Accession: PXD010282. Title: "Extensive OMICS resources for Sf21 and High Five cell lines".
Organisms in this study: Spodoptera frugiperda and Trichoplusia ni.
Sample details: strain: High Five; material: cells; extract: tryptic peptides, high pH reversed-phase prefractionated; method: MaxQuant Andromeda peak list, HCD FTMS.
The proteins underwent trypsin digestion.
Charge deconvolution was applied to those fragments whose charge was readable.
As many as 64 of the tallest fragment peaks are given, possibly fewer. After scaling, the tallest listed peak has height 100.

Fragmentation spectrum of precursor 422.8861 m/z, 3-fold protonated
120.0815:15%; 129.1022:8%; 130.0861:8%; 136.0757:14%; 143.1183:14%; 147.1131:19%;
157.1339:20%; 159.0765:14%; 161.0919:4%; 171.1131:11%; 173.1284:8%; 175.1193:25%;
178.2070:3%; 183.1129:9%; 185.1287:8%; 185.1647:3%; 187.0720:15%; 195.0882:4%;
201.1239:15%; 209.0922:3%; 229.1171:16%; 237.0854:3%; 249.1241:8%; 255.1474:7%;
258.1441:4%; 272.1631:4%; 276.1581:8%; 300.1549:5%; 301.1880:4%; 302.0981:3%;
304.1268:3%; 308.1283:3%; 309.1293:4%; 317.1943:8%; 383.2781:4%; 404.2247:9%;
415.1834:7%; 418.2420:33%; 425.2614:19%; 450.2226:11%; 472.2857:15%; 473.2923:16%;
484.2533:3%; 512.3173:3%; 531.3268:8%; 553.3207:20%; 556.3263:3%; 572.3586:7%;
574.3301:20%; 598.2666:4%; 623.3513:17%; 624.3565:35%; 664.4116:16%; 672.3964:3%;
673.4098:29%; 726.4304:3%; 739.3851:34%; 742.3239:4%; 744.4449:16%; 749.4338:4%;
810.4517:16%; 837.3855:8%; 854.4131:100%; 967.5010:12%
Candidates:
  IDALDDAQLHR, 99%
Precursor error: +0.0 ppm
Share of listed intensity explained: 39%
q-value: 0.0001
Observed mass: 1265.636 Da
Residues the ladder does not order: I1-D2, L9-H10
Marked peaks:
120.0815:15% <?>; 129.1022:8% <?>; 130.0861:8% <?>; 136.0757:14% <?>; 143.1183:14% <?>; 147.1131:19% <?>;
157.1339:20% <?>; 159.0765:14% <?>; 161.0919:4% <?>; 171.1131:11% <?>; 173.1284:8% <?>; 175.1193:25% <y1>;
178.2070:3% <?>; 183.1129:9% <?>; 185.1287:8% <?>; 185.1647:3% <?>; 187.0720:15% <?>; 195.0882:4% <?>;
201.1239:15% <a2>; 209.0922:3% <?>; 229.1171:16% <b2>; 237.0854:3% <?>; 249.1241:8% <?>; 255.1474:7% <?>;
258.1441:4% <?>; 272.1631:4% <a3>; 276.1581:8% <?>; 300.1549:5% <b3>; 301.1880:4% <?>; 302.0981:3% <int. DDA>;
304.1268:3% <?>; 308.1283:3% <?>; 309.1293:4% <?>; 317.1943:8% <?>; 383.2781:4% <?>; 404.2247:9% <?>;
415.1834:7% <int. DALD>; 418.2420:33% <?>; 425.2614:19% <y3>; 450.2226:11% <?>; 472.2857:15% <?>; 473.2923:16% <?>;
484.2533:3% <y8(2+)>; 512.3173:3% <?>; 531.3268:8% <?>; 553.3207:20% <y4>; 556.3263:3% <?>; 572.3586:7% <?>;
574.3301:20% <?>; 598.2666:4% <?>; 623.3513:17% <?>; 624.3565:35% <y5>; 664.4116:16% <?>; 672.3964:3% <?>;
673.4098:29% <?>; 726.4304:3% <?>; 739.3851:34% <y6>; 742.3239:4% <?>; 744.4449:16% <?>; 749.4338:4% <?>;
810.4517:16% <?>; 837.3855:8% <y7-NH3>; 854.4131:100% <y7>; 967.5010:12% <y8>